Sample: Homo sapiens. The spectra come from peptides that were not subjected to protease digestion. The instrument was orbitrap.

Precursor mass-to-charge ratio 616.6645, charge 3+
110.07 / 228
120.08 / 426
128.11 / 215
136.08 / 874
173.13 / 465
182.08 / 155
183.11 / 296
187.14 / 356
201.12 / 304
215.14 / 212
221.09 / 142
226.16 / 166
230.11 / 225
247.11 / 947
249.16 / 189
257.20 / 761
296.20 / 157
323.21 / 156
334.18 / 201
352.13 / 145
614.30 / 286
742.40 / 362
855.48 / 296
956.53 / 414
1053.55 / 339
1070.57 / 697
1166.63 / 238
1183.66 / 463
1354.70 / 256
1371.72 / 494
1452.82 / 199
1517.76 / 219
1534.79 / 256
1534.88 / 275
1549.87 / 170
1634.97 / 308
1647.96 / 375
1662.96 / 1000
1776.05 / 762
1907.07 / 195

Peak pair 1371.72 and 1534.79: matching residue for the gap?
For a gap of 163.07, the match is tyrosine (Y), with residue mass 163.06.

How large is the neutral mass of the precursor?
The expression (m/z − 1.00728) × 3 evaluates to 1846.972 Da.

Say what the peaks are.
y2 +PN 230.11, y5 +NRN 614.30, y6 +K 742.40, y7 +L 855.48, y8 +T 956.53, y9 +N 1070.57, y10 +L 1183.66, y12 +GM 1371.72, y13 +Y 1534.79, b2 +VT 201.12, y9-NH3 1053.55, y10-NH3 1166.63, y12-NH3 1354.70, y13-NH3 1517.76, b2-H2O 183.11, b3-H2O 296.20, a2 173.13, int(TL-CO) 187.14, int(TL) 215.14, int(YG) 221.09, int(LYG) 334.18, int(YGM) 352.13, imm Y 136.08

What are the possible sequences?
VTLYGMLNTLKNRNPN (very high)

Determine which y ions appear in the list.
y2, y5, y6, y7, y8, y9, y10, y12 and y13.

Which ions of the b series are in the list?
b2.

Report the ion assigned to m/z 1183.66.
The peak at m/z 1183.66 is y10: the last 10 residues (LNTLKNRNPN), charge 1+.